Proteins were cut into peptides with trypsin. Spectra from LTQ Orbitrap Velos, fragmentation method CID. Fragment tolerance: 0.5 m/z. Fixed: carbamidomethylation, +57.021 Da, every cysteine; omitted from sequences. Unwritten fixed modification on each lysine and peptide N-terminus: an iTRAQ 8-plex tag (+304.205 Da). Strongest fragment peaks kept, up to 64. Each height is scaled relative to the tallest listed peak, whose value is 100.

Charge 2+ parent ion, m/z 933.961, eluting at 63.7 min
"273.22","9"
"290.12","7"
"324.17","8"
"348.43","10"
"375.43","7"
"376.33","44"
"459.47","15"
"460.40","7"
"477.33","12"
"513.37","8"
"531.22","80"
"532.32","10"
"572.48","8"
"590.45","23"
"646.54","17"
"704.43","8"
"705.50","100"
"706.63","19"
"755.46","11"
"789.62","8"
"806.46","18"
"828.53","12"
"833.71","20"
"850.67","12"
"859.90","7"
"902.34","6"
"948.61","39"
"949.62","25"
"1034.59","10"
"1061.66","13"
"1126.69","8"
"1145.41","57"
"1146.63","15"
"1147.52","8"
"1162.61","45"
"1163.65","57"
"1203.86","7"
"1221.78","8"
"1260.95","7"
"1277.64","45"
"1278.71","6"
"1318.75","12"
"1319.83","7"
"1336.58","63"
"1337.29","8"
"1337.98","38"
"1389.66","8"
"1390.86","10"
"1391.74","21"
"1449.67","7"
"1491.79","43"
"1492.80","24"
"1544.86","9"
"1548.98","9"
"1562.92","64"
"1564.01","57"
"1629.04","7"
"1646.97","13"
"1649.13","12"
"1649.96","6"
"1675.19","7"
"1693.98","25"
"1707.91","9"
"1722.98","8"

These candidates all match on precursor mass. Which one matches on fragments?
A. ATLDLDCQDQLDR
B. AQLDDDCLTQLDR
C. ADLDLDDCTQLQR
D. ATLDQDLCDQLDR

D. Totals of matched b and y ions: 13 for A, 5 for B, 3 for C and 19 for D.

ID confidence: 99%
Assignments: 290.12 (y2+), 531.22 (y4+), 646.54 (y5+), 806.46 (y6+), 1034.59 (y8+), 1162.61 (y9+), 1277.64 (y10+), 1390.86 (y11+), 1491.79 (y12+), 376.33 (b1+), 477.33 (b2+), 590.45 (b3+), 705.50 (b4+), 833.71 (b5+), 948.61 (b6+), 1061.66 (b7+), 1221.78 (b8+), 1336.58 (b9+), 273.22 (y2-NH3+), 513.37 (y4-H2O+), 902.34 (y7-NH3+), 459.47 (b2-H2O+), 572.48 (b3-H2O+), 1318.75 (b9-H2O+), 348.43 (a1+), 532.32 (y4+ M+1), 706.63 (b4+ M+1), 949.62 (b6+ M+1), 1278.71 (y10+ M+1), 1492.80 (y12+ M+1)